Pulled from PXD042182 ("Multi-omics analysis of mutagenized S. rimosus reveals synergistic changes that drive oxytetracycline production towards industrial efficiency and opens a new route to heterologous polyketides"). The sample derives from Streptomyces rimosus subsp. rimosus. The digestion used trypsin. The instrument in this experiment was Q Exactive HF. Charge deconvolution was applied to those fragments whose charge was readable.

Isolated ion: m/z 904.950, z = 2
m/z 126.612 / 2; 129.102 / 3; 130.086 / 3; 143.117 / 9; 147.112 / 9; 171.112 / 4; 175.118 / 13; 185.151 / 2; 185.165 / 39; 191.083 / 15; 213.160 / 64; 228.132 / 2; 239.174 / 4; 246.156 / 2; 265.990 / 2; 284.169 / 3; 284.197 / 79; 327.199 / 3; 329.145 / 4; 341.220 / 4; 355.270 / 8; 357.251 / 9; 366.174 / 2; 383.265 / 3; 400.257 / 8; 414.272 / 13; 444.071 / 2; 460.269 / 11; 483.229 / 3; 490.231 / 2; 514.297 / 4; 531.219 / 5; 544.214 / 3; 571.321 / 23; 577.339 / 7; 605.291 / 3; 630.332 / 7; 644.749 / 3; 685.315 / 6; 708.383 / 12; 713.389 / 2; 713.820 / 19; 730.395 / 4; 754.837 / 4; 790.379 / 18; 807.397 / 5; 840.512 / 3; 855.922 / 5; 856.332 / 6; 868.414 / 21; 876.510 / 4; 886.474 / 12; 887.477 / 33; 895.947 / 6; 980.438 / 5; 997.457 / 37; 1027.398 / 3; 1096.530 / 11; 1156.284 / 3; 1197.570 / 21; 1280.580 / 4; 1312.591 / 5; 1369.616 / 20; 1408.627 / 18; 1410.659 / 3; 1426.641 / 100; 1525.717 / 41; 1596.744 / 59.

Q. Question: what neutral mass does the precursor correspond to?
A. From (m/z − 1.00728) × 2 we get 1807.885 Da.

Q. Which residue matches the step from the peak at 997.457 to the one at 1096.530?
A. The peaks are 99.073 apart, matching valine (V) with residue mass 99.068.

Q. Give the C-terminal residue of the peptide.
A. The residue is lysine (K).

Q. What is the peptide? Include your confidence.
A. VIAVGGDTVEC[Carbamidomethyl]HGNGPVK
Confidence: 99%
Other contenders: nothing close

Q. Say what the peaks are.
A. 1426.641 y14, 284.197 b3, 213.160 b2, 1596.744 y16, 1525.717 y15, 185.165 a2, 997.457 y9, 571.321 y6, 868.414 y8, 1197.570 y11, 1369.616 y13, 713.820 y14^2+, 1408.627 y14-18, 708.383 y7, 1096.530 y10, 143.117 AV-28 internal, 147.112 y1, 400.257 y4, 355.270 a4, 895.947 precursor-18^2+, 685.315 y13^2+, 980.438 y9-17, 1312.591 y12, 171.112 AV internal, 514.297 y5, 341.220 IAVG internal, 754.837 y15-17^2+, 329.145 VGGD internal, 130.086 y1-17, 129.102 y1-18, 383.265 b4, 713.389 b8, 490.231 y9-18^2+

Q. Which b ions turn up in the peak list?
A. b2, b3, b4 and b8.

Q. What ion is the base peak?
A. The peak at m/z 1426.641 is the ion y14, which here means the last 14 residues (GGDTVECHGNGPVK), charge 1+.

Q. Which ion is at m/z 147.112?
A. The signal at m/z 147.112 corresponds to y1, namely the last residue (K), charge 1+.